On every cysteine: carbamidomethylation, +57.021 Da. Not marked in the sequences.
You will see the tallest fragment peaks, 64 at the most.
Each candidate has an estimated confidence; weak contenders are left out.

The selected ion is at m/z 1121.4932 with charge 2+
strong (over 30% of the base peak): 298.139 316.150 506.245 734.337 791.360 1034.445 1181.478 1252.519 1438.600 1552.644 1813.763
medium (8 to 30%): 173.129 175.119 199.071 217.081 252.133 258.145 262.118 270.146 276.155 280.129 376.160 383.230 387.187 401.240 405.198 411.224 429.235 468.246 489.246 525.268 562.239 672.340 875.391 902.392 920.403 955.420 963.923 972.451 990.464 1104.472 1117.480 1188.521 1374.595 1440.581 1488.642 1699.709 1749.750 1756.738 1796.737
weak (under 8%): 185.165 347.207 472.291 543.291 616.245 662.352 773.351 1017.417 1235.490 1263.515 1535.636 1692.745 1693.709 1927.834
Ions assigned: y2 276.155, y3 405.198, y4 506.245, y6 734.337, y7 791.360, y8 920.403, y9 1034.445, y10 1181.478, y11 1252.519, y12 1438.600, y13 1552.644, y14 1699.709, y15 1756.738, y16 1813.763, y17++ 963.923, b2 217.081, b3 316.150, b4 429.235, b9 990.464, y2-H2O 258.145, y3-H2O 387.187, y7-H2O 773.351, y8-H2O 902.392, y9-NH3 1017.417, y10-CH4SO 1117.480, y11-CH4SO 1188.521, y11-NH3 1235.490, y12-CH4SO 1374.595, y13-CH4SO 1488.642, y16-CH4SO 1749.750, y16-NH3 1796.737, b2-H2O 199.071, b3-H2O 298.139, b4-H2O 411.224, b5-H2O 468.246, b6-H2O 525.268, b7-H2O 672.340, b9-H2O 972.451, a4 401.240, FN internal 262.118, GGFN internal 376.160
Candidate sequences:
  ESVIGGFNWAM(ox)NEGPMTEEK | 0.99
Calculated mass: 2240.9718 Da
Intensity explained: 84%
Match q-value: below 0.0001
Neutral mass: 2240.972 Da
Residues the ladder does not order: E1-S2, P15-M16, E19-K20

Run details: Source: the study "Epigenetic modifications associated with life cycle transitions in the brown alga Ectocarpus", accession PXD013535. Species: Ectocarpus siliculosus. Sample conditions: strain: Ec32; material: histones from isolated nuclei; extract: acid-extracted histones, SDS-PAGE gel band, protease digest. The digesting enzyme was trypsin. These are HCD spectra acquired on Q Exactive HF-X.